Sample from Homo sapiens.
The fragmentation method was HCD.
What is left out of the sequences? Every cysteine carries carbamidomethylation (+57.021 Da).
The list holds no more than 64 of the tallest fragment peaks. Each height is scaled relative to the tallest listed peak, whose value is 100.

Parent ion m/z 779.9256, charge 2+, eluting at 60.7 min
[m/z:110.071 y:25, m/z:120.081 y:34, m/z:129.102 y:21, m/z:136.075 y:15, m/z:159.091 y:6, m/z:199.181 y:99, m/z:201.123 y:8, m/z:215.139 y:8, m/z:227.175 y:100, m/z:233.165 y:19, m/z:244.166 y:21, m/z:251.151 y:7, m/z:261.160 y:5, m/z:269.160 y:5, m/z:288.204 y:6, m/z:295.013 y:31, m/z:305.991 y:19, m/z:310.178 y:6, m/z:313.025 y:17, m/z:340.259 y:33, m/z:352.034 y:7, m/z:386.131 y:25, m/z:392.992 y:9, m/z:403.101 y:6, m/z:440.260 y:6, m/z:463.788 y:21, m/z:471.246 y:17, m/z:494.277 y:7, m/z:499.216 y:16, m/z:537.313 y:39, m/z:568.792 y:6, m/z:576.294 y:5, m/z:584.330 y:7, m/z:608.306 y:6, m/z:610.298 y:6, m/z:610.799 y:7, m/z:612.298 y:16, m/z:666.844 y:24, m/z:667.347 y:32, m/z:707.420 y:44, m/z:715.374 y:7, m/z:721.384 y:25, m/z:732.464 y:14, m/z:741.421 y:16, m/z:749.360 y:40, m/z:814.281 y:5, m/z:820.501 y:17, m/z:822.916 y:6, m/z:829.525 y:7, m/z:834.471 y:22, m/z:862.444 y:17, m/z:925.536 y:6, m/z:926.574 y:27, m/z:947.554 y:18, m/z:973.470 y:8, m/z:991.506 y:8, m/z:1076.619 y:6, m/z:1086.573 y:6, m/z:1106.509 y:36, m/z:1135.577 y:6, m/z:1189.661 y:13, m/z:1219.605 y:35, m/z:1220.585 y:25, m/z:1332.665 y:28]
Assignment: LIILDEIHLLHDD
Confidence: very high
Modifications: none
Elemental formula: C71H115N17O22
Mass error: -2.3 ppm
Bonds covered: 8 of 12
Protein match: U5 small nuclear ribonucleoprotein 200 kDa helicase (SNRNP200, O75643)
Residues: 611-623
Residues whose order the peaks leave open: D5-E6, H11-D13
Labelled peaks: 110.071 imm. H; 199.181 a2+; 227.175 b2+; 251.151 internal-IH; 340.259 b3+; 386.131 y3+; 471.246 internal-ILDE; 499.216 y4+; 610.298 y10++; 610.799 y10++ 13C; 612.298 y5+; 666.844 y11++; 667.347 y11++ 13C; 749.360 y6+; 862.444 y7+; 947.554 b8+; 973.470 y8-H2O+; 1106.509 y9+; 1219.605 y10+; 1332.665 y11+